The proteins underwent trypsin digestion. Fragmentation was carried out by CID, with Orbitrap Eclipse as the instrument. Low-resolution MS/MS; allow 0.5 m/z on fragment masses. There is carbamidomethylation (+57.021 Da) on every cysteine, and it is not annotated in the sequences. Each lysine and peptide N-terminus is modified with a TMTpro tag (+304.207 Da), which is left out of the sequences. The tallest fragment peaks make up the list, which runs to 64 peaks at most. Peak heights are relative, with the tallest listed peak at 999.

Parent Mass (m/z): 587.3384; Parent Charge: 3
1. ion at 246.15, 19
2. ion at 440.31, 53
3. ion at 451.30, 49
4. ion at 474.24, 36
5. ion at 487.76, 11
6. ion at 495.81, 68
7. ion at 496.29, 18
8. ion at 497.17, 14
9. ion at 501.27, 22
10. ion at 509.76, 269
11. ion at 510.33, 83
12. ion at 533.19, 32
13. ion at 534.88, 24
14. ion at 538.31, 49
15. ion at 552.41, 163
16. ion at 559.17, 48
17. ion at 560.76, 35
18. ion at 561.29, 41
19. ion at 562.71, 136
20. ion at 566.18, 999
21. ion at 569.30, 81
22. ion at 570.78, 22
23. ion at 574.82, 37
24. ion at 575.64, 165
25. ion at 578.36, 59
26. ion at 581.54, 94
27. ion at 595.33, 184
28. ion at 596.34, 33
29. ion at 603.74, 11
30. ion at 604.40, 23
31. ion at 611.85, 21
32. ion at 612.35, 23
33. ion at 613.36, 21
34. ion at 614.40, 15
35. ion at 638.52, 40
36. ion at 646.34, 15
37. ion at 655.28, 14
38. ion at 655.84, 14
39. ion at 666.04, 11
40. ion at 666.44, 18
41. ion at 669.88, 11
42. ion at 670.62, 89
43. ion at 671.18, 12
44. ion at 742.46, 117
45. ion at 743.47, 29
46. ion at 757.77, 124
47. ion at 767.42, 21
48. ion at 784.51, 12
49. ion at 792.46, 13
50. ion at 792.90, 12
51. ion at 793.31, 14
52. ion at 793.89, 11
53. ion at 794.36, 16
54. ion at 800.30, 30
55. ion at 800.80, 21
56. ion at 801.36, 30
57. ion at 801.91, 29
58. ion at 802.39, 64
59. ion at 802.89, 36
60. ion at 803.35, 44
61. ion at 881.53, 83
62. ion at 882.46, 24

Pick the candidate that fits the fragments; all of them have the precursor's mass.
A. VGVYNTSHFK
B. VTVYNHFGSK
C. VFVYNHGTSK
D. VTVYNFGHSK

(B)

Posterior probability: 0.99
Fragment assignments: b6(2+) 509.76, y3 595.33, y4 742.46, precursor-18(3+) 581.54, b5 881.53, y3-17 578.36, y5(2+) 440.31, y1 451.30, y2 538.31, y3+i 596.34, y4+i 743.47, b5+i 882.46, b3 604.40, b4 767.42, b8(2+) 611.85